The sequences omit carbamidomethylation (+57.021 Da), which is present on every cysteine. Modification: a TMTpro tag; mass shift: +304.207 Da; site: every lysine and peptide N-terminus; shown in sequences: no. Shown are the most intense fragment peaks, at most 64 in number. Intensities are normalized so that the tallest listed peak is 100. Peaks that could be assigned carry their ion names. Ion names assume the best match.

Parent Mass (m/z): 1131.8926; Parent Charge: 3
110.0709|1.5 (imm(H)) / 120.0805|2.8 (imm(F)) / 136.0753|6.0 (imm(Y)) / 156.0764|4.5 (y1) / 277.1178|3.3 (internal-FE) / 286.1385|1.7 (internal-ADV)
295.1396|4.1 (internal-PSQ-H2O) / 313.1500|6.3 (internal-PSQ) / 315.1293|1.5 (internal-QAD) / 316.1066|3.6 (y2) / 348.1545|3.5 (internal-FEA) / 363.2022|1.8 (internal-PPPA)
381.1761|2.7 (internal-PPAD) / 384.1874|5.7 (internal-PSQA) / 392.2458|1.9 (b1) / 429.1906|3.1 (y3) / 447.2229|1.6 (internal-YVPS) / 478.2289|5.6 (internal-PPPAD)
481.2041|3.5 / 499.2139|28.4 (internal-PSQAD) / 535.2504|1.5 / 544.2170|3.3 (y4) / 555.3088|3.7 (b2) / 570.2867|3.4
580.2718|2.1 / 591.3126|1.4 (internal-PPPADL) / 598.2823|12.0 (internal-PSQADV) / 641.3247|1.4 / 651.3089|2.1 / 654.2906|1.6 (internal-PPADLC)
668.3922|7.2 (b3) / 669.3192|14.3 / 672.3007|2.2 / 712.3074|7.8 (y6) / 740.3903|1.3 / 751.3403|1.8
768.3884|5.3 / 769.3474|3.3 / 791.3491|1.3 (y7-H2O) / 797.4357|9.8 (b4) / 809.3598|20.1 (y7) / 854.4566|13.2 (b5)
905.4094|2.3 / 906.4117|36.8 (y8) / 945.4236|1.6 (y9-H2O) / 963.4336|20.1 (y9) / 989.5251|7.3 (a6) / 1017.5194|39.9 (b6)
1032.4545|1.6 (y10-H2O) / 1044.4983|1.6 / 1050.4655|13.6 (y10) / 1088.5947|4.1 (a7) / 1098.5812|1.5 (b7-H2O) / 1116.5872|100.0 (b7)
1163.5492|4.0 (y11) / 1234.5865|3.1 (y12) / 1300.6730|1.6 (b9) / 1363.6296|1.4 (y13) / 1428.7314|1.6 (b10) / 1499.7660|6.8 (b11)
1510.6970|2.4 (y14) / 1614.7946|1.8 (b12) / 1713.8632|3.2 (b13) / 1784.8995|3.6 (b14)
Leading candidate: SYIEGYVPSQADVAVFEAISGPPPADLCH
Certainty: 99%
Calculated mass: 3392.6559 Da
Precursor mass error: +0.0 ppm
Protein's organism: Rattus norvegicus
Precursor neutral mass: 3392.656 Da
Cleavage: one end was not made by the enzyme

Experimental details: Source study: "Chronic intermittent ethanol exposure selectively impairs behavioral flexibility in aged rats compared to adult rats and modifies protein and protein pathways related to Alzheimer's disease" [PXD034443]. Sample origin: Rattus norvegicus. Conditions of this sample: material: hippocampus; time: aged (70 weeks old at start); tmt mix: ethanol gavage and water gavage rats; fraction: 21. The peptides come from proteins digested with trypsin. Analysis was carried out on Q Exactive HF.